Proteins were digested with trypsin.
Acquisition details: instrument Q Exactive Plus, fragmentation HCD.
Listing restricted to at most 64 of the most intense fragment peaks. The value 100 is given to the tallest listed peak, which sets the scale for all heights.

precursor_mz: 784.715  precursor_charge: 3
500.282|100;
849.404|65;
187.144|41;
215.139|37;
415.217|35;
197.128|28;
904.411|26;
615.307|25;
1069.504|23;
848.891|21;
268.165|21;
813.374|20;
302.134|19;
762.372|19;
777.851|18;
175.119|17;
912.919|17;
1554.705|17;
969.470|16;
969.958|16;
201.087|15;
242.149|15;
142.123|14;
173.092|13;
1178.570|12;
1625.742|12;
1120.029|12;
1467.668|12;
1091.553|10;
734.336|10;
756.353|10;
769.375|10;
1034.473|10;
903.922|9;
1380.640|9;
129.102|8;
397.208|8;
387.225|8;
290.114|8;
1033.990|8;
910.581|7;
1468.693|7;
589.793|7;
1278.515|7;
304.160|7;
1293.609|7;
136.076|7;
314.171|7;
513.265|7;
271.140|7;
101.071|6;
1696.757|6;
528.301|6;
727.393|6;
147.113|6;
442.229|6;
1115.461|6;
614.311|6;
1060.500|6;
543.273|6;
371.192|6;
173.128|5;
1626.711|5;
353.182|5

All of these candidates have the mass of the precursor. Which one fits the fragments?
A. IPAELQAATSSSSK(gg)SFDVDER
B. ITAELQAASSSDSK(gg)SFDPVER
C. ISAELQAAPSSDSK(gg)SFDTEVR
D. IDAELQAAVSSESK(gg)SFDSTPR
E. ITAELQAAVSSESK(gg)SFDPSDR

Which one? B, ITAELQAASSSDSK(gg)SFDPVER.

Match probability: 0.99
Fragment annotation: Q immonium 101.071, TA internal 173.092, y1 175.119, a2 187.144, b2-H2O 197.128, AE internal 201.087, b2 215.139, LQ internal 242.149, b3-H2O 268.165, QAA internal 271.140, TAE internal 302.134, y2 304.160, AEL internal 314.171, ELQ-H2O internal 353.182, ELQ internal 371.192, a4 387.225, b4-H2O 397.208, b4 415.217, AELQ internal 442.229, y4 500.282, b5 528.301, y9^2+ 589.793, y5 615.307, b7 727.393, y12^2+ 734.336, y6 762.372, y13^2+ 777.851, y14^2+ 813.374, y15^2+ 848.891, y7 849.404, y16-H2O^2+ 903.922, y16-NH3^2+ 904.411, y16^2+ 912.919, y17^2+ 969.470, y18^2+ 1033.990, y19-H2O^2+ 1060.500, y19^2+ 1069.504, y8 1091.553, y20^2+ 1120.029, y9 1178.570, y10 1293.609, y11 1380.640, y12 1467.668, y13 1554.705, y14 1625.742, y15 1696.757